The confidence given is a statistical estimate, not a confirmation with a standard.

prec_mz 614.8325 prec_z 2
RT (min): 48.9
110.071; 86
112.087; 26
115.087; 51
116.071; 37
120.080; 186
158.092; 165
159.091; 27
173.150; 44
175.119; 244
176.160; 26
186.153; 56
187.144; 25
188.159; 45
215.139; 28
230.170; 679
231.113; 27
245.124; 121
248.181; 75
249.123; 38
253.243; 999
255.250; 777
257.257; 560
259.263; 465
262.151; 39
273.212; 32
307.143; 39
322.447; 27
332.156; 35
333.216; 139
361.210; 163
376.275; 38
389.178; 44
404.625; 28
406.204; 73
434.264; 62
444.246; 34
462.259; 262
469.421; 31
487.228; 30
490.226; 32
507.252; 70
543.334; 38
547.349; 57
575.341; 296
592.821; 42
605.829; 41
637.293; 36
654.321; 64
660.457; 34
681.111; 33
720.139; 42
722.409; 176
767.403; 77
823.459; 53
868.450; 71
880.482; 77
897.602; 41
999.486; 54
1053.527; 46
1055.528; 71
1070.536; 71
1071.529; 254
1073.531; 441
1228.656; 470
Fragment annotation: 175.119 is y1 +R; 262.151 is y2 +S; 406.204 is y4 +GS; 507.252 is y5 +T; 654.321 is y6 +F; 767.403 is y7 +L; 868.450 is y8 +T; 361.210 is b1 +[+229.1629]-M; 462.259 is b2 +T; 575.341 is b3 +L; 722.409 is b4 +F; 823.459 is b5 +T; 880.482 is b6 +G; 158.092 is y1-17; 245.124 is y2-17; 332.156 is y3-17; 389.178 is y4-17; 490.226 is y5-17; 637.293 is y6-17; 444.246 is b2-18; 333.216 is a1; 434.264 is a2; 547.349 is a3; 605.829 is precursor-18(2+); 1228.656 is precursor; 112.087 is immonium R-17; 120.080 is immonium F; 230.170 is tag ion
Likeliest peptide: [+229.1629]-MTLFTGSSR
Probability correct: 99%
Elemental formula: C50[13C]4H90N13[15N]O16S
Calculated monoisotopic mass: 1227.6484 Da
Precursor error: +1.6 ppm
Share of listed intensity explained: 44%
Observed mass: 1227.650 Da
Order not shown by the fragments: none

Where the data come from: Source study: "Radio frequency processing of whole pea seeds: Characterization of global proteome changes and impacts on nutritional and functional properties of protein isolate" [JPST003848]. Origin (species): Lathyrus oleraceus subsp. oleraceus. The sample: material: seed protein isolate. Digested with trypsin. Acquisition was done on Q Exactive.